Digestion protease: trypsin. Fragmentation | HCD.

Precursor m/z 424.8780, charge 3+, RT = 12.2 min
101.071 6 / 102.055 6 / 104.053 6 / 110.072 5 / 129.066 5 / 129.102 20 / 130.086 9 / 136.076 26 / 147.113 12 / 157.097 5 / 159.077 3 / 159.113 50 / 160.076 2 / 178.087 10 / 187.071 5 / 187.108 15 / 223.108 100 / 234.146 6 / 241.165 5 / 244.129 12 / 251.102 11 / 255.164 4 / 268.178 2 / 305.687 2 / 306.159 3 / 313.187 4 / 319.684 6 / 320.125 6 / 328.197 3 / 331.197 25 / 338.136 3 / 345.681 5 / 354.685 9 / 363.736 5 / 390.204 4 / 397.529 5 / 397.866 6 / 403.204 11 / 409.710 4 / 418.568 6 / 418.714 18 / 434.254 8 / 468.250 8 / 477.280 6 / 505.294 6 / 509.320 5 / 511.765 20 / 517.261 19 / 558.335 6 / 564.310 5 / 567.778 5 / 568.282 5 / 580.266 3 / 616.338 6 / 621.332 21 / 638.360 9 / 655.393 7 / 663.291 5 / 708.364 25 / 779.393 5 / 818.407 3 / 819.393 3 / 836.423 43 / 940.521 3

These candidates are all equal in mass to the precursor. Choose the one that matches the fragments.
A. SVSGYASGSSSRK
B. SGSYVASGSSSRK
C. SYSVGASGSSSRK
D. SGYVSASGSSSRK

(C)
Matching the b and y ions to the spectrum gives 9 for A, 8 for B, 14 for C and 8 for D.

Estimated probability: 0.99
Explained peaks:
101.071,int(GA-CO)
129.066,int(GA)
129.102,y1-H2O
130.086,y1-NH3
136.076,immonium Y
147.113,y1
157.097,int(VG)
159.077,int(AS)
159.113,int(SV-CO)
187.108,int(SV)
223.108,a2
244.129,int(SVG)
251.102,b2
320.125,b3-H2O
338.136,b3
345.681,y7-H2O++
354.685,y7++
390.204,y8++
409.710,y9-H2O++
418.714,y9++
468.250,y10++
477.280,y4
511.765,y11++
564.310,y5
621.332,y6
708.364,y7
779.393,y8
818.407,y9-H2O
819.393,y9-NH3
836.423,y9